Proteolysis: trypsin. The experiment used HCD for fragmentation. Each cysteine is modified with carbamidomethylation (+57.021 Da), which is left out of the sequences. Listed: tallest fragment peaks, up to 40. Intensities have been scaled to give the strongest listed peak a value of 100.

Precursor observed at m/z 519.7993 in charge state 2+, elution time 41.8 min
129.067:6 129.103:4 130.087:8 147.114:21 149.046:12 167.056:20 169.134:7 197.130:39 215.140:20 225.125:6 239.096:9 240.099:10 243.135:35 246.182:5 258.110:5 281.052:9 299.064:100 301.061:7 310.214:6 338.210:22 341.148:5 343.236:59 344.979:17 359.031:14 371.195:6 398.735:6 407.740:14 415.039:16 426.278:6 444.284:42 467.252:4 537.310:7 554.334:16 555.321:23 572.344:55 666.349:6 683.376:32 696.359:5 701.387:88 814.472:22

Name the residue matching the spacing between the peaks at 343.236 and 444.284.
Measured gap 101.048 versus residue mass 101.048: a match to threonine (T).

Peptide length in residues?
9 residues long.

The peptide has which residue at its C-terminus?
K, lysine.

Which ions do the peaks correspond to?
129.103 is y1-H2O, 130.087 is y1-NH3, 147.114 is y1, 197.130 is a2, 215.140 is int LE-CO, 225.125 is b2, 240.099 is int EQ-H2O, 243.135 is int LE, 246.182 is y2, 258.110 is int EQ, 310.214 is a3, 338.210 is b3, 343.236 is y3, 371.195 is int LEQ, 398.735 is y7-H2O++, 407.740 is y7++, 426.278 is y4-H2O, 444.284 is y4, 467.252 is b4, 554.334 is y5-H2O, 555.321 is y5-NH3, 572.344 is y5, 683.376 is y6-H2O, 696.359 is b6, 701.387 is y6, 814.472 is y7

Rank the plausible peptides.
  (-17.03)-QILEQTPVK (prob. 99%)

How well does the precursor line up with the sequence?
The theoretical m/z is 519.7951, which gives an error of +8.0 ppm.

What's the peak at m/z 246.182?
That peak, m/z 246.182, is y2: the last 2 residues (VK), charge 1+.

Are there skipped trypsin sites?
Missed sites: 0.

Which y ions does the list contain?
y1, y2, y3, y4, y5, y6 and y7.